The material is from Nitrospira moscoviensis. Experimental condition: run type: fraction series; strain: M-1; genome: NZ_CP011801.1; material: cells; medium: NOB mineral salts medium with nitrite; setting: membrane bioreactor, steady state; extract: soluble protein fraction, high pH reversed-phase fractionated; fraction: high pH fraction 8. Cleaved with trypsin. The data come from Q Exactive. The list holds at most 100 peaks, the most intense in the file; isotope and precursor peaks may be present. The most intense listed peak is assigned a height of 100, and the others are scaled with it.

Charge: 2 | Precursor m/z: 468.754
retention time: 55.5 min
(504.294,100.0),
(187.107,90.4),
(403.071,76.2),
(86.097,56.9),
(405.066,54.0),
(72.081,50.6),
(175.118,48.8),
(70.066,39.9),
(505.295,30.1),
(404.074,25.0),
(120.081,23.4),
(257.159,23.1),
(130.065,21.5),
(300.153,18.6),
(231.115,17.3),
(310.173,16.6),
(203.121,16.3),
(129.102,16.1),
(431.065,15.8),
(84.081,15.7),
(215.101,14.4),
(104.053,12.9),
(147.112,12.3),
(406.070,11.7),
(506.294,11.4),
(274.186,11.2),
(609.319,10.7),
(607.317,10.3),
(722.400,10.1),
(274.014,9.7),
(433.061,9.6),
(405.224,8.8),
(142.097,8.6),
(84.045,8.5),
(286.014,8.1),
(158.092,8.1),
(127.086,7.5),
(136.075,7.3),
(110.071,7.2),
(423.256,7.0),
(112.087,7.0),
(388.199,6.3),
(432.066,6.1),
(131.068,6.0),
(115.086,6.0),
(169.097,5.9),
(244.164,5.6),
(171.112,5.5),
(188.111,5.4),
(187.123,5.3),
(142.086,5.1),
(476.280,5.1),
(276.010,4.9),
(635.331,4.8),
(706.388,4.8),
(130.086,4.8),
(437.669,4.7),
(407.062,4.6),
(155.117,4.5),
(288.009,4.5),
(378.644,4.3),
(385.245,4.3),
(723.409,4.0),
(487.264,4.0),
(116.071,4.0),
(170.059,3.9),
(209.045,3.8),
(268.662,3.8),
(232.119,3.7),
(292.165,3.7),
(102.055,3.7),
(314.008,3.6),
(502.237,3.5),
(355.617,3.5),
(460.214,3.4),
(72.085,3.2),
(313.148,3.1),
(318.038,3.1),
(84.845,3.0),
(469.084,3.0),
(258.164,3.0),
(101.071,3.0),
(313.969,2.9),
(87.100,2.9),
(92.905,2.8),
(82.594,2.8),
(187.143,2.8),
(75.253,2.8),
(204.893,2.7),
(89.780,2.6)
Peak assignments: 147.112 y1 +K, 310.173 y2 +Y, 423.256 y3 +I, 609.319 y5 +GE, 722.400 y6 +L, 215.101 b2 +DV, 129.102 y1-H2O, 130.086 y1-NH3, 292.165 y2-H2O, 187.107 a2, 300.153 internal LGE, 72.081 immonium V, 84.045 immonium E-H2O, 84.081 immonium K-NH3, 86.097 immonium L/I, 102.055 immonium E, 136.075 immonium Y, 87.100 immonium L/I M+1, 188.111 a2 M+1, 723.409 y6 M+1
Assignment: DVLGEIYK (prob. 0.98)
PTMs: none | Calculated mass: 935.4964 Da | Explained intensity: 31% | Taxon: Nitrospira moscoviensis | Observed mass: 935.493 Da | Order not shown by the fragments: D1-V2, G4-E5